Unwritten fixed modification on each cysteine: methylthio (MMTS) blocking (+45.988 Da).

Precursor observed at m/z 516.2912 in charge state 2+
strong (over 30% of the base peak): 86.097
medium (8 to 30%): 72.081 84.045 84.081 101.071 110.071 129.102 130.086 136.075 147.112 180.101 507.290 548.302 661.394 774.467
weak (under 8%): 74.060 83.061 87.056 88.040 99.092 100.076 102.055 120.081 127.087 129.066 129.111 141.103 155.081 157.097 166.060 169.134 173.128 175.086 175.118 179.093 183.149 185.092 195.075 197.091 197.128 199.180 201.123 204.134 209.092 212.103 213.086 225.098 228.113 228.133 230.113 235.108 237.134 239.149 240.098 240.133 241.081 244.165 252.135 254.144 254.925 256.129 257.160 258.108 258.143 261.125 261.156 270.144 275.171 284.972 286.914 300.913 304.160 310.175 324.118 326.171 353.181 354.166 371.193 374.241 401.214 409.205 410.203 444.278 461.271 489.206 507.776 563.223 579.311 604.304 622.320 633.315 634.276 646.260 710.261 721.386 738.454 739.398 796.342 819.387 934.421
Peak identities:
y_1 +K 147.112
y_2 +Q 275.171
y_3 +V 374.241
y_4 +S 461.271
y_5 +S 548.302
y_6 +L 661.394
y_7 +L 774.467
b_2 +QE 258.108
b_3 +L 371.193
y_1-H2O 129.102
y_1-NH3 130.086
y_2-H2O 257.160
y_2-NH3 258.143
b_2-H2O 240.098
b_2-NH3 241.081
b_3-H2O 353.181
b_3-NH3 354.166
b_7-H2O 739.398
a_1 101.071
a_2 230.113
precursor-H2O++ 507.290
precursor-NH3++ 507.776
LS-CO internal 173.128
LS internal 201.123
VQ internal 228.133
Imm-V 72.081
Imm-E-H2O 84.045
Imm-K-NH3 84.081
Imm-L/I 86.097
Imm-E 102.055
Assignment: QELLSSVQK, firm, 99%
Mods: none
Calculated monoisotopic mass: 1030.5659 Da
Precursor error: +1.9 ppm
Bond coverage: 7 of 8
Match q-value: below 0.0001
From protein: Multifunctional protein URA2 (URA2, P07259)
Location: 1374-1382

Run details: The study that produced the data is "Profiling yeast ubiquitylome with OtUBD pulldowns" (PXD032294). The sample material stems from Saccharomyces cerevisiae. Experimental condition: material: whole cell lysate, affinity pulldown eluate; medium: YPD; time: mid-exponential phase. Enzyme: trypsin. Spectra from Q Exactive.